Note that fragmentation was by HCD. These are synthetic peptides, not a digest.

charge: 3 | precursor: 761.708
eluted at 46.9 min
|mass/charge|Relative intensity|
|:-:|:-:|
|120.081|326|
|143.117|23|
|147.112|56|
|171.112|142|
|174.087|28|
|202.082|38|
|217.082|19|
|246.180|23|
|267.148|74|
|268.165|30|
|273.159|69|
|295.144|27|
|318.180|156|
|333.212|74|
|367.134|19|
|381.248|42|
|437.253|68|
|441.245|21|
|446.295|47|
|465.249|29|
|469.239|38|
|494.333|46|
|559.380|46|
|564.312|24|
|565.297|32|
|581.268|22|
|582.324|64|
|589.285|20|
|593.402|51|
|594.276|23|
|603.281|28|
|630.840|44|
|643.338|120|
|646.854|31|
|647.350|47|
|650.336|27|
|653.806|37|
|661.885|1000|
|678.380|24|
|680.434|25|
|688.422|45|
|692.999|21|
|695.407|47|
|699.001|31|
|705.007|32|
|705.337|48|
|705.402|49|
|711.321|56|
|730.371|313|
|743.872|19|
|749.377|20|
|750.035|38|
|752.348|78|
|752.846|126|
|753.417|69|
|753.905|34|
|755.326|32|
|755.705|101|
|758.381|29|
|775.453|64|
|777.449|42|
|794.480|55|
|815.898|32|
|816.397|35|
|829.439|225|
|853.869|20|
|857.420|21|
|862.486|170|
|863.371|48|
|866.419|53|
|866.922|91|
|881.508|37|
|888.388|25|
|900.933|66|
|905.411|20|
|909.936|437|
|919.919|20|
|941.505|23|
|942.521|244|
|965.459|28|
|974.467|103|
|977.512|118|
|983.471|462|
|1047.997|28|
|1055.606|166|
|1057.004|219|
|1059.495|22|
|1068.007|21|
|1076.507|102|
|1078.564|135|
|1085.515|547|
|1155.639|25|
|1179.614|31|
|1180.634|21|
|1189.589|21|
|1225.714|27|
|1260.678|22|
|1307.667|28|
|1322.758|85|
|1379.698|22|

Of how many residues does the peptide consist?
The peptide is 21 residues long.

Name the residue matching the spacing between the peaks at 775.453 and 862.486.
For a gap of 87.033, the match is serine (S), with residue mass 87.032.

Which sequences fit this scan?
IGFFSTDHATQTDSSEILSVK
Probability correct: 99%

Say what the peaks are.
120.081 (immonium F); 143.117 (a(2)); 147.112 (y(1)); 171.112 (b(2)); 217.082 (internal-TD); 246.180 (y(2)); 267.148 (internal-FF-CO); 295.144 (internal-FF); 318.180 (b(3)); 333.212 (y(3)); 437.253 (a(4)); 446.295 (y(4)); 465.249 (b(4)); 559.380 (y(5)); 594.276 (b(11)-H2O^2); 603.281 (b(11)^2); 653.806 (b(12)^2); 688.422 (y(6)); 705.007 (y(19)^3); 705.337 (y(19)^3+i); 711.321 (b(13)^2); 749.377 (y(14)-H2O^2); 755.705 (p-H2O^3); 758.381 (y(14)^2); 775.453 (y(7)); 815.898 (y(15)^2); 816.397 (y(15)^2+i); 853.869 (b(16)-H2O^2); 857.420 (y(16)-H2O^2); 862.486 (y(8)); 866.419 (y(16)^2); 866.922 (y(16)^2+i); 900.933 (y(17)-H2O^2); 905.411 (b(8)); 909.936 (y(17)^2); 974.467 (y(18)-H2O^2); 977.512 (y(9)); 983.471 (y(18)^2); 1047.997 (y(19)-H2O^2); 1057.004 (y(19)^2); 1059.495 (b(10)-H2O); 1076.507 (y(20)-H2O^2); 1078.564 (y(10)); 1085.515 (y(20)^2); 1189.589 (y(11)-NH3); 1307.667 (y(12))